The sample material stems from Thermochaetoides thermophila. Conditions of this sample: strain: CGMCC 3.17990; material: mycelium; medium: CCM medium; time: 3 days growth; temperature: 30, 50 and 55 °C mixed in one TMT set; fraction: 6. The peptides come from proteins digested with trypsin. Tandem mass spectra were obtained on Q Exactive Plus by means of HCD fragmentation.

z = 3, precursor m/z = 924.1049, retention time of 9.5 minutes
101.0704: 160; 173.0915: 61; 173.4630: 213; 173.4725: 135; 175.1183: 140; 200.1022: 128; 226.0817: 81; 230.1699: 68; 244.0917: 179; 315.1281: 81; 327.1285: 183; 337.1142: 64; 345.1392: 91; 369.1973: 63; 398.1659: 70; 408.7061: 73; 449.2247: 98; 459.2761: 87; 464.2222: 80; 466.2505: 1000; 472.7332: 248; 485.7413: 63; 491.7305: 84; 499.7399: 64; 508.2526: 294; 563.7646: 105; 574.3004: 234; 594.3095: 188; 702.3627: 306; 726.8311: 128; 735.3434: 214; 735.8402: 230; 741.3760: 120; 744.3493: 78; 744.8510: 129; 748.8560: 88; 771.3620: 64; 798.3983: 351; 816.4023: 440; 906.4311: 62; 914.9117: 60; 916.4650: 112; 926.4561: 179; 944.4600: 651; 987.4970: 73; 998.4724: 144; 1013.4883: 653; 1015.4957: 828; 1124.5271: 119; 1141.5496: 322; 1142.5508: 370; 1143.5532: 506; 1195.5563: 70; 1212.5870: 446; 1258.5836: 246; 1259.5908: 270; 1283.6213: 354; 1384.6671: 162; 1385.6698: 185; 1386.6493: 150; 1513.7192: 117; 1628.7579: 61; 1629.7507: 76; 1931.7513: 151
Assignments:
- y4, 466.2505
- b7, 1015.4957
- y9, 1013.4883
- b6, 944.4600
- b8, 1143.5532
- y11, 1212.5870
- b5, 816.4023
- y10 13C, 1142.5508
- y12, 1283.6213
- y7, 798.3983
- y10, 1141.5496
- b4, 702.3627
- b9 13C, 1259.5908
- b9, 1258.5836
- b3, 574.3004
- y5, 594.3095
- y13 13C, 1385.6698
- int(DQT-18), 327.1285
- y8, 926.4561
- int(QN[+0.9840]), 244.0917
- y13, 1384.6671
- Imm-Q, 101.0704
- b10, 1386.6493
- b7-17, 998.4724
- y1, 175.1183
- int(QA), 200.1022
- y6, 741.3760
- y10-17, 1124.5271
- a6, 916.4650
- y4-17, 449.2247
- int(DQT), 345.1392
- b2, 459.2761
- int(AQD), 315.1281
- b13, 1629.7507
- a7, 987.4970
- y11-17, 1195.5563
- tag ion, 230.1699
- y3, 369.1973
- int(TA), 173.0915
Top candidate: [+229.1629]-TQN[+0.9840]QNQAQDQTAAQSQGFQPGHR
Match probability: 98%
Mods: a TMT 6/10/11-plex tag on the N-terminus and deamidation on N3 | Molecular formula: C110[13C]4H177N38[15N]O42 | Calculated monoisotopic mass: 2769.3018 Da | Intensity explained: 77% | Backbone bonds with an ion: 20 of 22 | Protein: RNB domain-containing protein (CTHT_0027950, G0S7F4) | Location: 293-315